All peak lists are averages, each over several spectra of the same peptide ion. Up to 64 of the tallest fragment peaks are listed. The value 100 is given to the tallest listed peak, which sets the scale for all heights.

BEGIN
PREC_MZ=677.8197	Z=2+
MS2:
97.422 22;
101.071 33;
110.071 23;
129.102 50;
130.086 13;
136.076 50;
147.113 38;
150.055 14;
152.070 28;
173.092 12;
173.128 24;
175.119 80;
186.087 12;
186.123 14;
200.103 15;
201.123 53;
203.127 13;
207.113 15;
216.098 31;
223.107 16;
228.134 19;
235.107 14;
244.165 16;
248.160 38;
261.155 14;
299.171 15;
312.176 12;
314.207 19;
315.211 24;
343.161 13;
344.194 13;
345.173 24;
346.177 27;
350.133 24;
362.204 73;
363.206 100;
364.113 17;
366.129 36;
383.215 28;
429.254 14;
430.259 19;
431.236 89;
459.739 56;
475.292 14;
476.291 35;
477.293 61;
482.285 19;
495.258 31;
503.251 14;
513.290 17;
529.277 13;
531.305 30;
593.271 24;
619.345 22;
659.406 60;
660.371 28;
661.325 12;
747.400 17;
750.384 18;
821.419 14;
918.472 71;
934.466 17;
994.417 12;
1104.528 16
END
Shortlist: {"Y[Oxidation]ADAPAMHVAHR": "confident, 99%"}
Theoretical neutral mass: 1353.6248 Da
Bond coverage: 10 of 11
Taxon: Escherichia coli
Order not fixed by the main ion series: Y1-A2
Annotated peaks:
* 175.119 = y1
* 918.472 = y8
* 459.739 = y8^2
* 136.076 = imm Y
* 366.129 = b3
* 495.258 = y9^2
* 152.070 = a1
* 383.215 = y3
* 110.071 = imm H
* 619.345 = y5
* 482.285 = y4
* 750.384 = y6
* 1104.528 = y10
* 223.107 = a2
* 821.419 = y7
* 312.176 = y2

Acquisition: The specimen is from Escherichia coli. Acquired with HCD fragmentation.